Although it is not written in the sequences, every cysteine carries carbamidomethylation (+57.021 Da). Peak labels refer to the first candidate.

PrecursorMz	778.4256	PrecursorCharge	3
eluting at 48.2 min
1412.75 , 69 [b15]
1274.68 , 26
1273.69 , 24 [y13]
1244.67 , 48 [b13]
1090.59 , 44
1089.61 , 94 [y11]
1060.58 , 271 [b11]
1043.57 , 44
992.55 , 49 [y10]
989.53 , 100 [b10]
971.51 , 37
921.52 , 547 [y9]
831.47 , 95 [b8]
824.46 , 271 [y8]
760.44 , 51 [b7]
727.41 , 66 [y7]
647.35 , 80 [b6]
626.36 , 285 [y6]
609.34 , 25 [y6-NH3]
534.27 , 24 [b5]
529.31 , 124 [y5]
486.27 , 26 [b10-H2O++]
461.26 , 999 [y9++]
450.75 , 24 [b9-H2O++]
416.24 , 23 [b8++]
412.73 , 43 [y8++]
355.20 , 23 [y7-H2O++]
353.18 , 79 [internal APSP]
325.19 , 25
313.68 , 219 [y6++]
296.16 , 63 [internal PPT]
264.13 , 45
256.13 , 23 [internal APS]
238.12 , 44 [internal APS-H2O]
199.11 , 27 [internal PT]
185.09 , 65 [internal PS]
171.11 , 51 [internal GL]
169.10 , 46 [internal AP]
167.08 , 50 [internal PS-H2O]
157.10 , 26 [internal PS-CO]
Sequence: PGLEHLLASAAPSPAPPTPPGSLR, near certain
Modified residues: none
Matched intensity: 95%
Bond coverage: 13 of 23
Protein match: Forkhead box protein S1 (FOXS1, O43638)
Protein positions: 263-286
Protein's organism: Homo sapiens
Observed mass: 2332.255 Da
Order taken from the database: P1-H5, S9-A10, P12-S13, P20-R24

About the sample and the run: Organism of origin: Homo sapiens. Spectra were acquired by HCD fragmentation.